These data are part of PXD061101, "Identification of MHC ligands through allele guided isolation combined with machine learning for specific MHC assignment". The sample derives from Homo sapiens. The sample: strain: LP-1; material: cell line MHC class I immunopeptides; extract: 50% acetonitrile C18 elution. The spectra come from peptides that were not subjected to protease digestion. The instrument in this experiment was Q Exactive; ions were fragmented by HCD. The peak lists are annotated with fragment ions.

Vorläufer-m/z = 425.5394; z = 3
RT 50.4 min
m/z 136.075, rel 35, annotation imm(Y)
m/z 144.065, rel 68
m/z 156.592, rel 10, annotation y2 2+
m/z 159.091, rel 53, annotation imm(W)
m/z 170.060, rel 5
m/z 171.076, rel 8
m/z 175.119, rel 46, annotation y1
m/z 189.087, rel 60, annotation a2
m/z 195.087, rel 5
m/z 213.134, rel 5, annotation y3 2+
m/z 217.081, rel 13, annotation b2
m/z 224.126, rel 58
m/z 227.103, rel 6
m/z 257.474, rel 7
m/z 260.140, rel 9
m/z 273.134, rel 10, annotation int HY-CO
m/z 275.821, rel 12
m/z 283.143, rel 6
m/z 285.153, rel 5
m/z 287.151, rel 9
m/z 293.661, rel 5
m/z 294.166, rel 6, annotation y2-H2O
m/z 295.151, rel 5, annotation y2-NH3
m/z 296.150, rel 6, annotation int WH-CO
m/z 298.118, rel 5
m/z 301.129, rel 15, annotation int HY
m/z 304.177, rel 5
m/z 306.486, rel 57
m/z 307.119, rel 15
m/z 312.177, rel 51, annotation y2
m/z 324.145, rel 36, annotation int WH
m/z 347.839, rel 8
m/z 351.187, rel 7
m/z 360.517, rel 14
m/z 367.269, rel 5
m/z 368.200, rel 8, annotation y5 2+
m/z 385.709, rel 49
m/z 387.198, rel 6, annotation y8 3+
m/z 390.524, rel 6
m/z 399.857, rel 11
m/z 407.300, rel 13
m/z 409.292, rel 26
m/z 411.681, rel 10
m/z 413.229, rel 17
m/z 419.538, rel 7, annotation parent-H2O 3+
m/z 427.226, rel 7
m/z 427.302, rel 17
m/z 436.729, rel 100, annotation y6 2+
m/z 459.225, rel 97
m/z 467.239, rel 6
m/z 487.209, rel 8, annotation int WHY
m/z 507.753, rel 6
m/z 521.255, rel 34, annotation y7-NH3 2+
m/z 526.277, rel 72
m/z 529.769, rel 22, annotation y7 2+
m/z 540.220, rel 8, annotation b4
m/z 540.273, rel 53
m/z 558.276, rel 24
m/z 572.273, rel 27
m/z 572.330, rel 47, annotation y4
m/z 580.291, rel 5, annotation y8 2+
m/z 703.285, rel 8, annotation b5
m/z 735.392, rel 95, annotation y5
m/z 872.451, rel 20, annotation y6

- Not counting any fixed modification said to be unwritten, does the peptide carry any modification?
  The answer is no.

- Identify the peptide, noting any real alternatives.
  DTWHYFLHR
Certainty: 99%